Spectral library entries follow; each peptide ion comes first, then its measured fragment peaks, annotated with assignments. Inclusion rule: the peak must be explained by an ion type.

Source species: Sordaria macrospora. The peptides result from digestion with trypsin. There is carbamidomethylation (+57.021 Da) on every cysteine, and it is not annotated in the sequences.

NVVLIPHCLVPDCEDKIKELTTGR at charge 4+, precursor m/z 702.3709
199.1449 (I=1.0) (internal VV)
207.1233 (I=2.0) (internal PH-CO)
213.1595 (I=11.9) (internal VL)
214.1185 (I=20.4) (b2)
235.1190 (I=16.1) (internal PH)
246.1265 (I=1.0) (internal CL-CO)
274.1213 (I=2.4) (internal CL)
313.1867 (I=9.9) (b3)
373.1902 (I=1.0) (internal CLV)
395.1497 (I=4.4) (internal PHC)
426.2695 (I=2.1) (b4)
434.2357 (I=2.0) (y4)
508.2321 (I=5.0) (internal IPHC)
510.2475 (I=1.9) (internal HCLV)
547.3180 (I=5.1) (y5)
607.3013 (I=14.3) (internal PHCLV)
676.3651 (I=6.7) (y6)
724.3568 (I=6.1) (y18^3)
724.6906 (I=14.7) (y18^3 13C)
745.2827 (I=2.6) (internal PDCEDK)
794.4018 (I=1.3) (y20^3)
804.4583 (I=12.9) (y7)
822.9051 (I=1.3) (y14-NH3^2)
917.5464 (I=4.6) (y8)
1008.9857 (I=2.0) (y17-NH3^2)
1045.6265 (I=7.6) (y9)
1086.0354 (I=1.5) (y18^2)
1134.5649 (I=8.2) (y19^2)
1160.6499 (I=3.7) (y10)
1449.7307 (I=12.7) (y12)
1661.8297 (I=77.2) (y14)
1760.8767 (I=13.9) (y15)
1873.9556 (I=7.6) (y16)
2033.9926 (I=26.4) (y17)
2250.1025 (I=7.5) (y19-H2O)
2268.1099 (I=100.0) (y19)
2593.3408 (I=28.2) (y22)
Assignment confidence: 99%

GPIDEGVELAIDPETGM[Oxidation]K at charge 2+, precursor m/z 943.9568
130.0856 (I=2.9) (y1-NH3)
147.1125 (I=3.8) (y1)
155.0814 (I=30.0) (b2)
183.1489 (I=14.2) (internal PI-CO)
211.1434 (I=3.6) (internal PI)
229.1186 (I=3.9) (internal ID)
240.1700 (I=11.4) (a3)
245.0764 (I=5.2) (internal DE)
250.1545 (I=3.1) (b3-H2O)
268.1651 (I=9.7) (b3)
302.0974 (I=7.7) (internal DEG)
326.1710 (I=16.2) (internal PID)
351.1669 (I=4.3) (y3)
355.1974 (I=2.8) (a4)
383.1928 (I=25.9) (b4)
401.1664 (I=4.8) (internal DEGV)
452.2161 (I=16.1) (y4)
455.2126 (I=3.1) (internal PIDE)
494.2208 (I=7.5) (b5-H2O)
512.2382 (I=9.9) (b5)
551.2413 (I=6.4) (b6-H2O)
569.2545 (I=5.7) (b6)
614.3136 (I=54.8) (y6-CH4SO)
650.3104 (I=8.1) (b7-H2O)
660.2990 (I=6.4) (y6-H2O)
668.3235 (I=9.5) (b7)
678.3121 (I=100.0) (y6)
729.3406 (I=15.0) (y7-CH4SO)
779.3582 (I=5.2) (b8-H2O)
793.3392 (I=32.3) (y7)
797.3601 (I=5.7) (b8)
842.4219 (I=10.1) (y8-CH4SO)
906.4241 (I=19.1) (y8)
910.4452 (I=9.4) (b9)
913.4634 (I=18.8) (y9-CH4SO)
977.4613 (I=26.4) (y9)
981.4821 (I=5.1) (b10)
1090.5500 (I=18.4) (y10)
1155.5892 (I=20.4) (y11-CH4SO)
1201.5669 (I=3.7) (y11-H2O)
1202.5592 (I=4.3) (y11-NH3)
1219.5834 (I=26.8) (y11)
1311.6687 (I=10.4) (y13-CH4SO)
1312.6718 (I=11.0) (y13-CH4SO 13C)
1375.6746 (I=15.7) (y13)
Assignment confidence: 99%

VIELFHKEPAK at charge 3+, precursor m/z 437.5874
110.0715 (I=15.1) (imm. H)
120.0811 (I=14.5) (imm. F)
129.1024 (I=25.8) (y1-H2O)
130.0864 (I=16.2) (y1-NH3)
147.1128 (I=27.6) (y1)
169.0970 (I=4.1) (internal PA)
185.1647 (I=100.0) (a2)
213.1591 (I=16.9) (b2)
215.1387 (I=34.6) (internal IE-CO)
218.1490 (I=8.1) (y2)
225.1231 (I=3.6) (internal IE-H2O)
243.1335 (I=35.6) (internal IE)
257.1392 (I=2.7) (internal FH-CO)
266.1612 (I=7.2) (internal HK)
285.1337 (I=7.5) (internal FH)
297.1918 (I=2.9) (y3-H2O)
315.2022 (I=38.9) (y3)
342.2006 (I=2.0) (b3)
346.1981 (I=2.2) (y6-H2O^2)
355.2030 (I=19.4) (y6^2)
356.2170 (I=6.0) (internal IEL)
395.2025 (I=7.1) (internal HKE)
413.2272 (I=1.9) (internal FHK)
419.7308 (I=3.6) (y7-H2O^2)
426.2343 (I=14.9) (y4-H2O)
444.2465 (I=10.4) (y4)
527.2616 (I=6.4) (internal ELFH)
542.2737 (I=13.3) (internal FHKE)
554.3243 (I=2.3) (y5-H2O)
572.3387 (I=26.7) (y5)
597.3400 (I=2.4) (y10-H2O^2)
691.3809 (I=5.3) (y6-H2O)
709.3984 (I=32.5) (y6)
856.4651 (I=62.2) (y7)
969.5534 (I=32.2) (y8)
1080.5854 (I=62.9) (y9-H2O)
1211.6760 (I=46.3) (y10)
Assignment confidence: 99%

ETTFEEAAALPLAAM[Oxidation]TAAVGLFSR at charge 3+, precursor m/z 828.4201
175.1169 (I=6.2) (y1)
183.1495 (I=20.5) (internal LP-CO)
211.1440 (I=23.5) (internal LP)
213.0875 (I=5.4) (b2-H2O)
214.1184 (I=7.1) (internal AAA)
219.0797 (I=4.6) (internal AM[Oxidation])
249.0912 (I=5.0) (internal M[Oxidation]T)
249.1228 (I=4.9) (internal TF)
262.1503 (I=8.9) (y2)
277.1187 (I=11.7) (internal FE)
282.1808 (I=39.0) (internal ALP)
314.1332 (I=15.5) (b3-H2O)
330.1284 (I=8.6) (internal EEA)
353.2179 (I=15.5) (internal AALP)
406.1594 (I=4.9) (internal FEE)
409.2169 (I=17.0) (y3)
461.2020 (I=13.1) (b4-H2O)
500.2554 (I=5.6) (internal PLAAM[Oxidation])
522.3025 (I=12.0) (y4)
579.3239 (I=100.0) (y5)
590.2449 (I=7.7) (b5-H2O)
678.3911 (I=58.4) (y6)
719.2863 (I=5.4) (b6-H2O)
749.4302 (I=84.5) (y7)
790.3206 (I=8.9) (b7-H2O)
808.3331 (I=5.5) (b7)
820.4659 (I=55.1) (y8)
861.3560 (I=6.8) (b8-H2O)
879.3666 (I=15.2) (b8)
921.5159 (I=88.4) (y9)
932.3978 (I=20.6) (b9-H2O)
950.4124 (I=33.2) (b9)
1004.5439 (I=36.2) (y10-CH4SO)
1045.4807 (I=12.7) (b10-H2O)
1063.4918 (I=36.9) (b10)
1068.5522 (I=24.9) (y10)
1139.5850 (I=45.4) (y11)
1146.6179 (I=24.7) (y12-CH4SO)
1210.6306 (I=25.0) (y12)
1356.7587 (I=32.5) (y14-CH4SO)
1402.7458 (I=22.2) (y14-H2O)
1420.7610 (I=66.3) (y14)
Assignment confidence: 99%

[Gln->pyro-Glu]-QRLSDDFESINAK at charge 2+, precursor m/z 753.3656
120.0795 (I=11.1) (imm. F)
129.1023 (I=41.4) (y1-H2O)
130.0860 (I=29.8) (y1-NH3)
147.1128 (I=51.8) (y1)
158.0926 (I=3.3) (internal NA-CO)
186.0869 (I=4.6) (internal NA)
200.1393 (I=8.5) (y2-H2O)
201.1226 (I=7.3) (y2-NH3)
218.1499 (I=60.3) (y2)
228.1341 (I=6.4) (internal IN)
240.1438 (I=2.6) (a2)
251.1132 (I=3.4) (b2-NH3)
268.1407 (I=24.1) (b2)
315.1658 (I=45.6) (y3-NH3)
332.1919 (I=67.1) (y3)
364.1995 (I=2.5) (b3-NH3)
428.2498 (I=4.6) (y4-NH3)
445.2774 (I=16.2) (y4)
468.2583 (I=5.6) (b4)
487.7129 (I=3.8) (b8^2)
515.2871 (I=3.4) (y5-NH3)
522.2231 (I=3.0) (b9-H2O^2)
531.2274 (I=4.2) (b9^2)
532.3090 (I=25.2) (y5)
583.2818 (I=60.4) (b5)
661.3505 (I=3.8) (y6)
680.3083 (I=11.9) (b12^2)
681.2810 (I=4.3) (b6-NH3)
698.3098 (I=100.0) (b6)
744.3591 (I=15.5) (precursor-H2O^2)
744.8483 (I=23.7) (precursor-NH3^2)
808.4182 (I=31.6) (y7)
845.3792 (I=36.1) (b7)
923.4489 (I=30.4) (y8)
946.4214 (I=14.6) (a8)
974.4229 (I=94.5) (b8)
1033.4587 (I=10.1) (a9)
1038.4795 (I=4.1) (y9)
1043.4391 (I=59.0) (b9-H2O)
1061.4526 (I=90.4) (b9)
1146.5488 (I=52.7) (a10)
1156.5297 (I=14.1) (b10-H2O)
1174.5333 (I=69.4) (b10)
1238.5803 (I=13.7) (y11)
1288.5803 (I=89.3) (b11)
1331.6187 (I=33.4) (a12)
1359.6171 (I=40.0) (b12)
Assignment confidence: 99%